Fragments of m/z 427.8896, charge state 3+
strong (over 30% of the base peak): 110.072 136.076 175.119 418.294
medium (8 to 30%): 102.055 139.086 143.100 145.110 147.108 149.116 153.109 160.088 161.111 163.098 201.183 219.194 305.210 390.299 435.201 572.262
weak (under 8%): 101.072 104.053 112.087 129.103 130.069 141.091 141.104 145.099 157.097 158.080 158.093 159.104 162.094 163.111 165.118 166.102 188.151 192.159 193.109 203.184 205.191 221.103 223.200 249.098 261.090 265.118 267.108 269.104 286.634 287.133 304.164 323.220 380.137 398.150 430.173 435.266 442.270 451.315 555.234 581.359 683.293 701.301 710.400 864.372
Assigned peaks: 175.119 y1 +R | 304.164 y2 +E | 435.201 y3 +M | 572.262 y4 +H | 286.634 y4^2 | 701.301 y5 +E | 864.372 y6 +Y | 418.294 b1 +(+304.21)-I | 581.359 b2 +Y | 710.400 b3 +E | 158.093 y1-NH3 | 287.133 y2-NH3 | 555.234 y4-NH3 | 683.293 y5-H2O | 390.299 a1 | 249.098 internal-EH-H2O | 261.090 internal-ME | 267.108 internal-EH | 269.104 internal-HM | 380.137 internal-EHM-H2O | 398.150 internal-EHM | 430.173 internal-YEH | 102.055 immonium E | 104.053 immonium M | 110.072 immonium H | 112.087 immonium R-NH3 | 136.076 immonium Y | 305.210 cleaved tag
Sequence: (+304.21)-IYEHMER
Confidence: very high
Chemical formula: C49[13C]7H88N15[15N]O16S | Calculated mass: 1280.6490 Da | Bonds covered: 6 of 6 | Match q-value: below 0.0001 | Neutral mass: 1280.647 Da | Residues whose order the peaks leave open: none

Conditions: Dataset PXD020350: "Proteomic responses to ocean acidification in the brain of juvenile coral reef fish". Derived from Acanthochromis polyacanthus. Conditions of this sample: material: whole brain; time: juvenile, 5 weeks old; extract: protein, tryptic peptides, SCX fractionated; mixed channels: control and elevated CO2 (short-term, long-term, inter-generational) for sensitive and tolerant parental phenotypes. The digestion used trypsin. These spectra were measured on Q Exactive HF.